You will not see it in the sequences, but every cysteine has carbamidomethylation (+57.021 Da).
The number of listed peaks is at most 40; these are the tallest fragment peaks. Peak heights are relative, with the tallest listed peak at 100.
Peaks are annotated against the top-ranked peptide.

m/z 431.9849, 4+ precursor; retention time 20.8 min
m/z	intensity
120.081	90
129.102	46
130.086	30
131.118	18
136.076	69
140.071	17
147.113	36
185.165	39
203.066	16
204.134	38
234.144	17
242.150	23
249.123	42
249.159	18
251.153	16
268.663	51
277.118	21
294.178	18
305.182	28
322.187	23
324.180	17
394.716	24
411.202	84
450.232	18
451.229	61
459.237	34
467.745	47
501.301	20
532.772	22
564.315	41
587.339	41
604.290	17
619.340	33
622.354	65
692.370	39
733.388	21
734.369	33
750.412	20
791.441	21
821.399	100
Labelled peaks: [(147.113, "y1"), (619.340, "y5"), (734.369, "y6"), (821.399, "y7"), (411.202, "y7²⁺"), (467.745, "y8²⁺"), (322.187, "b3"), (451.229, "b4"), (564.315, "b5"), (692.370, "b6"), (791.441, "b7"), (129.102, "y1-H2O"), (130.086, "y1-NH3"), (203.066, "int SD"), (242.150, "int IQ")]
Best hit: AIHEIQVISDEQSKK [confident, 99%]
Modified residues: none; Mass error: +0.0 ppm; Organism: Nezara viridula; Residues the ladder does not order: A1-H3, E11-K14

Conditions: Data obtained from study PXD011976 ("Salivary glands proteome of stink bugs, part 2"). organism=Nezara viridula. The sample: material: salivary glands; sex and stage: mature female; extract: soluble protein extract, trypsin digest. The enzyme used for digestion was trypsin. The peptides were measured on Q Exactive Plus.